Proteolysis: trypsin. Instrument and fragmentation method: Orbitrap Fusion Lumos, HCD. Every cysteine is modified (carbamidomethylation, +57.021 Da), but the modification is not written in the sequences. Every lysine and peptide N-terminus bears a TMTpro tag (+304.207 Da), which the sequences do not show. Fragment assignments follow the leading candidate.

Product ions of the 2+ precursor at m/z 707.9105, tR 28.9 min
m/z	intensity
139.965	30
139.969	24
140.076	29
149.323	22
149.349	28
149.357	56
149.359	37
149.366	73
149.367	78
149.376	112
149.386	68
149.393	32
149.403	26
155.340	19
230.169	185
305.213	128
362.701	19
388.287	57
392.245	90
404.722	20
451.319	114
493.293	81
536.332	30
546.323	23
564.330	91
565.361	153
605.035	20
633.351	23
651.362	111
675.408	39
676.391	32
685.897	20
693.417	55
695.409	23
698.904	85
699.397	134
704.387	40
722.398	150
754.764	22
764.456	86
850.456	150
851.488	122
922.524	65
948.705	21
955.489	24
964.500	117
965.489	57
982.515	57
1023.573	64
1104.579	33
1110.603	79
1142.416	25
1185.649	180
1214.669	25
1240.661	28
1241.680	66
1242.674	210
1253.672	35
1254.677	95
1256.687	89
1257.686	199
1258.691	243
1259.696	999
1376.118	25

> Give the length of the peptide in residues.
It has 8 residues.

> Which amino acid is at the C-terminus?
Residue: lysine (K).

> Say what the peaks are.
451.319: y1+, 565.361: y2+, 693.417: y3+, 764.456: y4+, 851.488: y5+, 922.524: y6+, 1023.573: y7+, 392.245: b1+, 493.293: b2+, 564.330: b3+, 651.362: b4+, 722.398: b5+, 850.456: b6+, 964.500: b7+, 675.408: y3-H2O+, 676.391: y3-NH3+, 546.323: b3-H2O+, 633.351: b4-H2O+, 704.387: b5-H2O+, 536.332: a3+, 698.904: prec-H2O++, 699.397: prec-NH3++, 305.213: cleaved tag

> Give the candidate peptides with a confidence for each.
- STASAQNK [99%]

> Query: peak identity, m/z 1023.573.
m/z 1023.573: y7+, the last 7 residues (TASAQNK), charge 1+.

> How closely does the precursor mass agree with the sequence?
Calculated m/z: 707.9109; error: -0.6 ppm.

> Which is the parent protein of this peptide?
Fanconi anemia group D2 protein (FANCD2, Q9BXW9), residues 1145 to 1152.

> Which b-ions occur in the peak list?
b1, b2, b3, b4, b5, b6 and b7.